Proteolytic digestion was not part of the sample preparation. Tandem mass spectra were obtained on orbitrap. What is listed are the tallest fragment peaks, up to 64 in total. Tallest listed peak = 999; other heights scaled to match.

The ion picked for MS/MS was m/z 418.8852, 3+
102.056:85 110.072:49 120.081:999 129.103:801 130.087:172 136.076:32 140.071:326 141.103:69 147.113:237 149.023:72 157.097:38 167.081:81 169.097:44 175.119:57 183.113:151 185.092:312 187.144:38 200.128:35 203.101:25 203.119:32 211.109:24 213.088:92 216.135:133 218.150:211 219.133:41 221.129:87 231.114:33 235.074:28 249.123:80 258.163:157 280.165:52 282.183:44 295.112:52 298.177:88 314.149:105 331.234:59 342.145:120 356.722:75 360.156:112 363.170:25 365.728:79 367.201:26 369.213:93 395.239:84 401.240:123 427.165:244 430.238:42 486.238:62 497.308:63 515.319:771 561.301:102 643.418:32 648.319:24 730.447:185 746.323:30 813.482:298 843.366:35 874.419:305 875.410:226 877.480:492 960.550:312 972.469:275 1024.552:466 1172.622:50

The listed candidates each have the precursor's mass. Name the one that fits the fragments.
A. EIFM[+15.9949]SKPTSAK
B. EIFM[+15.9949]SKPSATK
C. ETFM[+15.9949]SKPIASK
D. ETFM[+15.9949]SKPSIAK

ETFM[+15.9949]SKPSIAK (D). b and y ions that find a matching peak: 2 for A, 1 for B, 8 for C and 10 for D.

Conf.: very high, 99%
Labelled peaks: 147.113 y1, 218.150 y2, 331.234 y3, 515.319 y5, 258.163 y5(2+), 643.418 y6, 730.447 y7, 365.728 y7(2+), 877.480 y8, 1024.552 y9, 129.103 y1-18, 130.087 y1-17, 401.240 y4-17, 497.308 y5-18, 356.722 y7-18(2+), 813.482 y8-64, 430.238 y8-18(2+), 960.550 y9-64, 213.088 b2-18, 360.156 b3-18, 102.056 a1, 203.101 a2, 157.097 PS-28 internal, 167.081 PS-18 internal, 185.092 PS internal, 216.135 SK internal, 221.129 TF-28 internal, 231.114 TF-18 internal, 235.074 M[+15.9949]S internal, 249.123 TF internal, 280.165 PSI-18 internal, 295.112 FM[+15.9949] internal, 298.177 PSI internal, 363.170 M[+15.9949]SK internal, 369.213 PSIA internal, 120.081 imm(F)